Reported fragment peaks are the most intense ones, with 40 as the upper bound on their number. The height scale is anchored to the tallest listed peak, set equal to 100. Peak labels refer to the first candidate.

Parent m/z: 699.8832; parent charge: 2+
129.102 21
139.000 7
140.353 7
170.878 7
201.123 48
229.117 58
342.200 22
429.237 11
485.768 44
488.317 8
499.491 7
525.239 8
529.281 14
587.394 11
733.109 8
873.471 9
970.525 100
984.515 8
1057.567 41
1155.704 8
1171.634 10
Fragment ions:
mz,ion
201.123,a2
229.117,b2
342.200,b3
429.237,b4
485.768,y9^2
488.317,y4
529.281,y10^2
587.394,y5
873.471,y8
970.525,y9
1057.567,y10
Interpretation: DLLSPGNDVIVTR, 0.99
Modified residues: none
Molecular formula: C60H103N17O21
Intensity explained: 80%
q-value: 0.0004
Protein: Tyrosine-protein kinase csk-1 (csk-1, G5ECJ6)
Position in protein: 40-52
Organism: Caenorhabditis elegans
Precursor neutral mass: 1397.752 Da
Order not fixed by the main ion series: D1-L2, G6-D8, I10-R13

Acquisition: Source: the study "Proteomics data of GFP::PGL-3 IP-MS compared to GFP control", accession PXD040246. The biological source of the sample is Caenorhabditis elegans. Conditions of this sample: material: embryos; treatment: heat stress (26 °C); extract: GFP-Trap immunoprecipitation. Digestion: trypsin. MS2 spectra: HCD, acquired on Orbitrap Exploris 480.